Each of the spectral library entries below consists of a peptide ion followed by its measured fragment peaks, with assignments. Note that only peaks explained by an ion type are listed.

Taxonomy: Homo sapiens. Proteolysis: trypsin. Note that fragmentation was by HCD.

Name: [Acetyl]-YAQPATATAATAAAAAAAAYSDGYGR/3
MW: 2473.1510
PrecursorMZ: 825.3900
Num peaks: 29
136.075 38 Y immonium
169.097 12 int. PA
175.119 14 y1
178.086 27 a1
200.103 100 int. AQ
206.081 51 b1
226.119 6 int. QP
232.140 13 y2
270.144 11 int. PAT
277.118 81 b2
341.181 6 int. PATA
405.174 24 b3
442.228 6 int. PATAT
452.224 57 y4
513.265 6 int. PATATA
567.250 19 y5
654.279 45 y6
817.344 79 y7
888.381 78 y8
959.420 76 y9
1030.459 59 y10
1035.493 12 y23(2+)
1101.494 39 y11
1172.526 33 y12
1243.570 30 y13
1314.605 25 y14
1385.654 12 y15
1486.684 14 y16
1557.724 12 y17
Certainty: firm, 99%